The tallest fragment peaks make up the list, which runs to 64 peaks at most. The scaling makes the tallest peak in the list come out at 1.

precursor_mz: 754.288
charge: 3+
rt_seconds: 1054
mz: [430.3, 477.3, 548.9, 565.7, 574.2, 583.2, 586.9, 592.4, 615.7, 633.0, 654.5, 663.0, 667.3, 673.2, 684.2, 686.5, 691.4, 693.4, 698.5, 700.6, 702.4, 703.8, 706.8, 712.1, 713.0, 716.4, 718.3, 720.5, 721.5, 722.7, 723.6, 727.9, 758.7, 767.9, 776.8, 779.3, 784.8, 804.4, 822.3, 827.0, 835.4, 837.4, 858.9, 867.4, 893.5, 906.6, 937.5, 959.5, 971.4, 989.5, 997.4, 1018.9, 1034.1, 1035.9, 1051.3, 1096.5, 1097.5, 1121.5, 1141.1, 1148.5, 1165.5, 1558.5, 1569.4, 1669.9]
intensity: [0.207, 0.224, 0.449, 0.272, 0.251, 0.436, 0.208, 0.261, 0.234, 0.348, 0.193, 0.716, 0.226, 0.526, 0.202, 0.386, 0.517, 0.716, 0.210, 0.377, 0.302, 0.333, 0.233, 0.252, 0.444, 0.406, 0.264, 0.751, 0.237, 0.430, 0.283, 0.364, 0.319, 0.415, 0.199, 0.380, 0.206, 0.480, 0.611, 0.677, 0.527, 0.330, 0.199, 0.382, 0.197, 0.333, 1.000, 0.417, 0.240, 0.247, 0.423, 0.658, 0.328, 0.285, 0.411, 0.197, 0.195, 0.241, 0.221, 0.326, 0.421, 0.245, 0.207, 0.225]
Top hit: KC[Carbamidomethyl]C[Carbamidomethyl]YD[Dehydrated]GAC[Carbamidomethyl]VNNDETC[Carbamidomethyl]EQR
Estimated probability: 85%
Mods: carbamidomethylation on C2, carbamidomethylation on C3, dehydration on D5, carbamidomethylation on C8 and carbamidomethylation on C15 | Elemental formula: C86H133N29O35S4 | Calculated mass: 2259.8402 Da | Share of listed intensity explained: 36% | Backbone bonds with an ion: 8 of 17 | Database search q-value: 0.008 | Protein match: Complement C5 (C5, P01031) | Species: Homo sapiens | Measured neutral mass: 2259.842 Da | Stretches of unproven order: K1-D5, G6-A7, C15-R18
Fragment ions: 548.9 = b9²⁺, 574.2 = y4-H2O or y9-H2O²⁺, 583.2 = y9²⁺, 592.4 = y4, 633.0 = y10²⁺, 663.0 = b11²⁺, 693.4 = y5, 713.0 = y11²⁺, 720.5 = b12²⁺, 776.8 = y13²⁺, 784.8 = b13²⁺, 822.3 = y6, 835.4 = b14²⁺, 837.4 = b7, 937.5 = y7, 997.4 = b8, 1096.5 = b9, 1165.5 = y9

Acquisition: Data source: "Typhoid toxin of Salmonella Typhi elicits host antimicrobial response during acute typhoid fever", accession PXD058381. Derived from Homo sapiens. Sample conditions: material: blood plasma, immunodepleted of 14 abundant proteins. Enzyme used for proteolysis: trypsin. Acquired on LTQ Orbitrap Elite with CID. Fragment m/z values are accurate only to about 0.5.